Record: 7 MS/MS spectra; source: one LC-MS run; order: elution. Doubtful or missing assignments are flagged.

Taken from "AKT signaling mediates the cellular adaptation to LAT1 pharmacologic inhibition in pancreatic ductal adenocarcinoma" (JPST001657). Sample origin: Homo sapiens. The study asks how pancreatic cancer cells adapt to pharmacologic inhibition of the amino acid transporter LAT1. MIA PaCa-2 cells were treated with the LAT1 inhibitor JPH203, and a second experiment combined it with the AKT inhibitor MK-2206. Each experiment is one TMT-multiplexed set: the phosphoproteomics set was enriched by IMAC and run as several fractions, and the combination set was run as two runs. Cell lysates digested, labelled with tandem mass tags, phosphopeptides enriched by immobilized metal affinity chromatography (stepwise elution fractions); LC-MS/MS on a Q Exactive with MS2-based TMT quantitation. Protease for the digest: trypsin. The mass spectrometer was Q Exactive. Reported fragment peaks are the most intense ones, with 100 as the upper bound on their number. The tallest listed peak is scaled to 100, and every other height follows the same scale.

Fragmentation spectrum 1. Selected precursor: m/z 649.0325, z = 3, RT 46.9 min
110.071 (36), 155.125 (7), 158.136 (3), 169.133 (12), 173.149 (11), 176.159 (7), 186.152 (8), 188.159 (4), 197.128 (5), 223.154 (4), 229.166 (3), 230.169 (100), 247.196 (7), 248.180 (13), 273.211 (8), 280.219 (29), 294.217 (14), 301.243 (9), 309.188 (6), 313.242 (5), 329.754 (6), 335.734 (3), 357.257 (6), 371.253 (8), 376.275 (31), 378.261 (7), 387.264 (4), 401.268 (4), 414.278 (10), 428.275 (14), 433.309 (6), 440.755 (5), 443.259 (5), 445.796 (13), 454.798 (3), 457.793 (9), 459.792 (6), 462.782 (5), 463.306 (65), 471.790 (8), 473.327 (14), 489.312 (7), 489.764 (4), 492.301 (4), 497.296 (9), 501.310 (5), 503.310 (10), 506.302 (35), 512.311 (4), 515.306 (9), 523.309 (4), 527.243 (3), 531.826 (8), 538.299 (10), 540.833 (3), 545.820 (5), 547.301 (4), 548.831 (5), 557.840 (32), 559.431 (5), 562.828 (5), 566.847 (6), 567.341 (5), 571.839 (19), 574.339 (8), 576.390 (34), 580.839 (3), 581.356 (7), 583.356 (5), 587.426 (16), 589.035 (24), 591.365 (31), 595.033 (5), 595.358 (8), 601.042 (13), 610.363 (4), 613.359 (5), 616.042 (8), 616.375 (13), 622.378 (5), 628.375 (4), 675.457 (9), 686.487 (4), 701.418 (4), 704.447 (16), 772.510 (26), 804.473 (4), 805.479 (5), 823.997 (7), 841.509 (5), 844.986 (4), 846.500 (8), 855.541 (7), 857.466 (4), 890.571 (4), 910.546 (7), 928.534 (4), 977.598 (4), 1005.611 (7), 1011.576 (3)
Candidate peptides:
1. [+229.1629]-K[+229.1629]VS[+79.9663]YSHIQSK[+229.1629] picked at isotope +1 - high, 90%
Theoretical neutral mass: 1943.0850 Da
Assignments: 230.169 -> whole tag; 463.306 -> y2; 110.071 -> H immonium; 376.275 -> y1; 591.365 -> y3; 571.839 -> b6-98(2+); 587.426 -> b1; 704.447 -> y4; 294.217 -> b1(2+); 616.375 -> p-98(3+) 13C; 503.310 -> b5-98(2+); 616.042 -> p-98(3+); 574.339 -> y3-17; 1005.611 -> b5-98; 378.261 -> b3-98(2+); 459.792 -> b4-98(2+); 559.431 -> a1; 841.509 -> y5; 686.487 -> b2; 628.375 -> b7-98(2+); 223.154 -> y2-18(2+); 928.534 -> y6

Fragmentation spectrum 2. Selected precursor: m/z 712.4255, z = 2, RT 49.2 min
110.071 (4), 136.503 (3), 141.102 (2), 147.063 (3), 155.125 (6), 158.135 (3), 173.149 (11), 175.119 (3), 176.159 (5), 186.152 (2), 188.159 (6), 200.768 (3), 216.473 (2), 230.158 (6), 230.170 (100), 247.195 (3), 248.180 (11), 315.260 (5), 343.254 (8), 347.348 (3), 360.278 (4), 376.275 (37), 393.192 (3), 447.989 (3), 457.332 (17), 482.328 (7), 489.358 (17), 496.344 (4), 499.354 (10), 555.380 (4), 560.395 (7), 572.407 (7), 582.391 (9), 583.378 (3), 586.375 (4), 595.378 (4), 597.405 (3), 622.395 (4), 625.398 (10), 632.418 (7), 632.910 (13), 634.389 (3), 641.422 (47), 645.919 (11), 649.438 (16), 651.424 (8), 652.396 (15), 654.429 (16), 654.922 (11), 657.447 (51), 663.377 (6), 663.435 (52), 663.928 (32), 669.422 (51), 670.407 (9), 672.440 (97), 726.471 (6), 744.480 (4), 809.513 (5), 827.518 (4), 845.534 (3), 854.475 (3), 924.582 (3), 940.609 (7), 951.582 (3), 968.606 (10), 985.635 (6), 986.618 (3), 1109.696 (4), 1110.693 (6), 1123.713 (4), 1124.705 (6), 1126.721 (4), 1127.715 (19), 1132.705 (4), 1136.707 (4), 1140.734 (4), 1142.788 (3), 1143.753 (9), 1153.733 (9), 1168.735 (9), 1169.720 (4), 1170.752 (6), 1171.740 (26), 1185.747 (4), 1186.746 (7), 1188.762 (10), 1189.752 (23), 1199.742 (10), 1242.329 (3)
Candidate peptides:
1. [+229.1629]-LRTS[+79.9663]PALK[+229.1629] - moderate, 80%
2. [+229.1629]-LRT[+79.9663]SPALK[+229.1629] - very low, 20%
Taxon: Homo sapiens
Assignments (first sequence): 230.170 -> whole tag; 663.435 -> p-98(2+); 669.422 -> b4-98; 657.447 -> y4; 376.275 -> y1; 489.358 -> y2; 499.354 -> b2; 582.391 -> b3-18; 343.254 -> b1; 572.407 -> a3; 560.395 -> y3; 482.328 -> b2-17; 726.471 -> y5-98; 315.260 -> a1; 827.518 -> y6-98; 583.378 -> b3-17

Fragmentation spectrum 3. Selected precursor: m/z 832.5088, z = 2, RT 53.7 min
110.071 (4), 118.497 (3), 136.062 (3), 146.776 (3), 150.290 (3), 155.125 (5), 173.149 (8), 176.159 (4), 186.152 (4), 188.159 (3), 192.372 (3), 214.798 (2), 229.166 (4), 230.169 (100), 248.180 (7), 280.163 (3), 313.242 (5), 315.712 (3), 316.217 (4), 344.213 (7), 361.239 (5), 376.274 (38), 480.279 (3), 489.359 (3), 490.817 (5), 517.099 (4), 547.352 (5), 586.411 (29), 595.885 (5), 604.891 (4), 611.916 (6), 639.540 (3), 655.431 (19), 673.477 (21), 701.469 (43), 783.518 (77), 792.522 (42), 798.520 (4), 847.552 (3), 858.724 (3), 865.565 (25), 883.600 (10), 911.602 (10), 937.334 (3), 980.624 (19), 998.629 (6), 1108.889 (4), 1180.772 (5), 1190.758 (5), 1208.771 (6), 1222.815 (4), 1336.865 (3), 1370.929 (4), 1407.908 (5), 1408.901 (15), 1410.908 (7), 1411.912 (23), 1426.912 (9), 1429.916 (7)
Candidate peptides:
1. [+229.1629]-NK[+229.1629]PLS[+79.9663]PIK[+229.1629] - very high, 99%
Theoretical neutral mass: 1663.0042 Da | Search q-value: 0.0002 | Taxon: Homo sapiens
Assignments: 230.169 -> whole tag; 783.518 -> p-98(2+); 701.469 -> b2; 376.274 -> y1; 586.411 -> y3; 865.565 -> y6-98; 673.477 -> a2; 980.624 -> b5-98; 655.431 -> y4-98; 911.602 -> b4; 344.213 -> b1; 611.916 -> y7-98(2+); 1190.758 -> b7-98; 595.885 -> b7-98(2+); 490.817 -> b5-98(2+); 1222.815 -> y7-98; 798.520 -> b3; 316.217 -> a1; 489.359 -> y2

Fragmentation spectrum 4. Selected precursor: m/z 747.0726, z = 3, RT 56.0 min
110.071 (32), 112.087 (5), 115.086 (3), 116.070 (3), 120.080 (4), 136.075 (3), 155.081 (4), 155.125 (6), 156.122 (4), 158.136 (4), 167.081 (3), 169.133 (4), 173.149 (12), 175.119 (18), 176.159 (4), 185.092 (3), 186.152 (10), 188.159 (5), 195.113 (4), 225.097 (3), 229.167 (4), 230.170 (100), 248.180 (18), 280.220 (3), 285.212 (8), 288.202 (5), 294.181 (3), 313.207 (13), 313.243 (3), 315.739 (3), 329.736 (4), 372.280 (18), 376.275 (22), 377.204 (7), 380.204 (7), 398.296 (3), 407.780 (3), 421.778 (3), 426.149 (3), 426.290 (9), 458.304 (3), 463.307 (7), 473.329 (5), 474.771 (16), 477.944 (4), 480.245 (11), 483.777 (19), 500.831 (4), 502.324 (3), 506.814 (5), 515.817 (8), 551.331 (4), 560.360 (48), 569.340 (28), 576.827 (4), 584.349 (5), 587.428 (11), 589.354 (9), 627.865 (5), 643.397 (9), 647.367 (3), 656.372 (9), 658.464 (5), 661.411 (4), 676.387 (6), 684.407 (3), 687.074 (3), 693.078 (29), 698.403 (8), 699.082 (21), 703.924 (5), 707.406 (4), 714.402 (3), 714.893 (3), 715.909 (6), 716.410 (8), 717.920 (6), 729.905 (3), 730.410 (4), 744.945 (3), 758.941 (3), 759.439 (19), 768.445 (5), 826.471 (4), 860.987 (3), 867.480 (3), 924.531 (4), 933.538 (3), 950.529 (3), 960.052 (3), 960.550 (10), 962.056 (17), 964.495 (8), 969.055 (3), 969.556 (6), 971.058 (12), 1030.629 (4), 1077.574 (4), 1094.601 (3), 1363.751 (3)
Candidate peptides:
1. [+229.1629]-M[+15.9949]IYSSSNLK[+229.1629]T[+79.9663]PSK[+229.1629] - low, 60%
2. [+229.1629]-M[+15.9949]IYS[+79.9663]SSNLK[+229.1629]TPSK[+229.1629] - very low, 10%
3. [+229.1629]-M[+15.9949]IYSS[+79.9663]SNLK[+229.1629]TPSK[+229.1629] - very low, 10%
4. [+229.1629]-M[+15.9949]IYSSS[+79.9663]NLK[+229.1629]TPSK[+229.1629] - very low, 5%
Taxon: Homo sapiens
Assignments (first sequence): 230.170 -> whole tag; 560.360 -> y3; 376.275 -> y1; 589.354 -> b3-64; 426.290 -> b2-64; 643.397 -> y4-98; 964.495 -> b7-64; 463.307 -> y2; 377.204 -> b1; 676.387 -> b4-64; 826.471 -> y11-98(2+); 500.831 -> y5-98(2+); 1077.574 -> b8-64; 744.945 -> y10-98(2+); 714.402 -> p-98(3+); 136.075 -> Y immonium

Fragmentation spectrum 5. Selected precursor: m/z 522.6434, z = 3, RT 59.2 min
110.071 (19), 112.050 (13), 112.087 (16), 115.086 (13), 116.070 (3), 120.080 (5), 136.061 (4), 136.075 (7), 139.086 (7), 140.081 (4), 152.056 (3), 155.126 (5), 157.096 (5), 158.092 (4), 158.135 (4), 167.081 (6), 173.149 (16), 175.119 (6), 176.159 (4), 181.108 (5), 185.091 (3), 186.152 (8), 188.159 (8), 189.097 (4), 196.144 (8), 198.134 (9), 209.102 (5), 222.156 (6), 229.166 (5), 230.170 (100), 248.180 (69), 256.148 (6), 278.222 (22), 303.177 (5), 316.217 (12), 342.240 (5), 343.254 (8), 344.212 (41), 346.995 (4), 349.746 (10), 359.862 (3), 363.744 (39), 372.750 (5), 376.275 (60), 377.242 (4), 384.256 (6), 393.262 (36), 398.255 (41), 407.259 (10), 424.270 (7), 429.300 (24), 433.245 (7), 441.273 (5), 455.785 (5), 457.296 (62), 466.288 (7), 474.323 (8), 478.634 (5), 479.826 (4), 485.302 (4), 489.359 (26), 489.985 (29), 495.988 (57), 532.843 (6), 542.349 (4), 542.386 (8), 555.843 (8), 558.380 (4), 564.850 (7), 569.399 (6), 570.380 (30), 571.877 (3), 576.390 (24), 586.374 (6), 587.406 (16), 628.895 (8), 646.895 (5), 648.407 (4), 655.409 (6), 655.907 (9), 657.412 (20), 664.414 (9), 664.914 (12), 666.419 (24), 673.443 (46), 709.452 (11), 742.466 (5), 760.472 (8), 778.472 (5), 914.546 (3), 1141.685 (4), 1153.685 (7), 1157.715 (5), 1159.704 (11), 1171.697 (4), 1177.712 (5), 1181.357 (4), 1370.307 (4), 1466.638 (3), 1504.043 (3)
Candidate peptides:
1. [+229.1629]-NLLRS[+79.9663]PSIK[+229.1629] - very high, 99%
Theoretical neutral mass: 1564.9108 Da | Taxon: Homo sapiens
Assignments: 230.170 -> whole tag; 457.296 -> b2; 376.275 -> y1; 673.443 -> y4; 344.212 -> b1; 398.255 -> b5-98(2+); 363.744 -> b4(2+); 570.380 -> b3; 489.985 -> p-98(3+); 489.359 -> y2; 429.300 -> a2; 576.390 -> y3; 112.087 -> R-17 immonium; 316.217 -> a1; 709.452 -> b4-17; 542.386 -> a3; 742.466 -> y5-98; 558.380 -> y3-18

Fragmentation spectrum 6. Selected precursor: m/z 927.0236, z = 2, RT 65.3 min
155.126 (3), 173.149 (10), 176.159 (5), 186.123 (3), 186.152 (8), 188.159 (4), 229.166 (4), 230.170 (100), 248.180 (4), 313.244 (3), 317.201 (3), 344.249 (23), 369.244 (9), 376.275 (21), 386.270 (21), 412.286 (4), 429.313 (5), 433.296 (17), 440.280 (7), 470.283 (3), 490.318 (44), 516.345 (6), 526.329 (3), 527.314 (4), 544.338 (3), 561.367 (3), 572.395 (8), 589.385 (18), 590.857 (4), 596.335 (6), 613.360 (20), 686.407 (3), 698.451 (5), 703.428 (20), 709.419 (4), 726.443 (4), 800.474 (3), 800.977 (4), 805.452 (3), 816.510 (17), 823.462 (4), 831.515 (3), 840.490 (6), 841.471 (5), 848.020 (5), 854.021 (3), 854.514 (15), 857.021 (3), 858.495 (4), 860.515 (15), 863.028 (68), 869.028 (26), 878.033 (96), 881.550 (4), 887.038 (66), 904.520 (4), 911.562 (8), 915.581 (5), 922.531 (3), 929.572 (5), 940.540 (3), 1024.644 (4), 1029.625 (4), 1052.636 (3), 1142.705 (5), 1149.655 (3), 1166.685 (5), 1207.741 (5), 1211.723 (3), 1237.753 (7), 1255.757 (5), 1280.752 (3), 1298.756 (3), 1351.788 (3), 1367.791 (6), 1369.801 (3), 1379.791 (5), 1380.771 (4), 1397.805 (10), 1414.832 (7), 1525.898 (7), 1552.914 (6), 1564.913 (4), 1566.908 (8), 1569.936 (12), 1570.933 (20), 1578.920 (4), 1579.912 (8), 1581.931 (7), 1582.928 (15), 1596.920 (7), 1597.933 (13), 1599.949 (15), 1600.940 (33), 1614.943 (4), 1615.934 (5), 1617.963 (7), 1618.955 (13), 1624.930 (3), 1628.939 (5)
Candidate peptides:
1. [+229.1629]-RASS[+79.9663]LNVLNVGGK[+229.1629] - very high, 99%
Theoretical neutral mass: 1852.0337 Da | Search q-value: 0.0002
Assignments: 230.170 -> whole tag; 878.033 -> p-98(2+); 490.318 -> y3; 376.275 -> y1; 386.270 -> b1; 703.428 -> y5; 613.360 -> b4-98; 589.385 -> y4; 816.510 -> y6; 433.296 -> y2; 440.280 -> b2-17; 516.345 -> a3; 840.490 -> b6-98; 915.581 -> y7; 1142.705 -> y9; 429.313 -> a2; 1166.685 -> b9-98; 1379.791 -> b12-98; 726.443 -> b5-98; 1029.625 -> y8; 527.314 -> b3-17; 1211.723 -> y10-98; 686.407 -> y5-17; 1369.801 -> y12-98; 1052.636 -> b8-98; 1298.756 -> y11-98; 470.283 -> b7-98(2+); 544.338 -> b3; 526.329 -> b3-18

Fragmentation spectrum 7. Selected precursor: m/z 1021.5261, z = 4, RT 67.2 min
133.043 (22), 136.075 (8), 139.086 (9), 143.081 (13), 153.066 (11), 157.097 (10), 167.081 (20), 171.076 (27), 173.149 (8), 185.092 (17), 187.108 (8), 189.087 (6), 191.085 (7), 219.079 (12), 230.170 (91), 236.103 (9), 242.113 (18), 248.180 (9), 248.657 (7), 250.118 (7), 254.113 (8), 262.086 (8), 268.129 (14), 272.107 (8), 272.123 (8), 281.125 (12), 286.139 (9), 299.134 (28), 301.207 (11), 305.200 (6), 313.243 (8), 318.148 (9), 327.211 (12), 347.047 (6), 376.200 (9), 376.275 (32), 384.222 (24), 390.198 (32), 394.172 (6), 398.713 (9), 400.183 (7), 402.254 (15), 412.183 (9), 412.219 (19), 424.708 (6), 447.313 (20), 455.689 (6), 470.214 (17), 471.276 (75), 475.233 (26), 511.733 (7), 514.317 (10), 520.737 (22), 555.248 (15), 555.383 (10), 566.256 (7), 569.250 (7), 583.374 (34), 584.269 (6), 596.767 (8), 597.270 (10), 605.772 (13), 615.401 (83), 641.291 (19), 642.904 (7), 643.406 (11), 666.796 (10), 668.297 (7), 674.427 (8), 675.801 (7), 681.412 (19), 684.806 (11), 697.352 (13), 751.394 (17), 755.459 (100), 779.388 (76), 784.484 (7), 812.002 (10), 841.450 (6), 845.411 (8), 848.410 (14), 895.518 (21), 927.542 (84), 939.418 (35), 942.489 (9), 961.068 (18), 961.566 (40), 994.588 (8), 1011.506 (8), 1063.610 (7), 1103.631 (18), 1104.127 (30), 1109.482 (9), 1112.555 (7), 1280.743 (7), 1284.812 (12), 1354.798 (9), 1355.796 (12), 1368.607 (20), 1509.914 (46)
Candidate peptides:
1. [+229.1629]-ATS[+79.9663]PLC[+57.0215]TSTASMVSSSPSTPSNIPQK[+229.1629]PSQPAAK[+229.1629] - high, 90%
Theoretical neutral mass: 4082.0674 Da | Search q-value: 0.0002 | Taxon: Homo sapiens
Assignments: 755.459 -> y10(2+); 230.170 -> whole tag; 927.542 -> y7; 615.401 -> y4; 779.388 -> b5; 471.276 -> b3-98; 1509.914 -> y10; 961.566 -> y14(2+) 13C; 939.418 -> b6; 583.374 -> internal-PQK[+229.1629]; 376.275 -> y1; 1104.127 -> y17(2+) 13C; 299.134 -> internal-PSN; 171.076 -> internal-TS-18; 133.043 -> C(cam) immonium; 895.518 -> internal-PQK[+229.1629]PSQ; 167.081 -> internal-SP-18; 447.313 -> y2; 1368.607 -> b11-18; 681.412 -> b5-98; 412.219 -> internal-PSNI; 1103.631 -> y17(2+); 961.068 -> y14(2+); 751.394 -> a5; 185.092 -> internal-SP; 402.254 -> b2; 268.129 -> internal-PST-18; 143.081 -> internal-AA; 281.125 -> internal-PSN-18; 219.079 -> internal-SM; 1284.812 -> y8; 643.406 -> y8(2+) 13C; 301.207 -> b1; 812.002 -> y11(2+); 157.097 -> internal-SP-28; 286.139 -> internal-PST; 318.148 -> internal-SMV; 942.489 -> b7-98; 1109.482 -> b8-18; 254.113 -> internal-SSP-18; 272.123 -> internal-SSP; 262.086 -> internal-C[+57.0215]T; 187.108 -> internal-VS; 642.904 -> y8(2+); 400.183 -> internal-TPSN; 569.250 -> b3; 191.085 -> internal-SM-28; 584.269 -> internal-PSTPSN; 189.087 -> internal-TS; 841.450 -> b6-98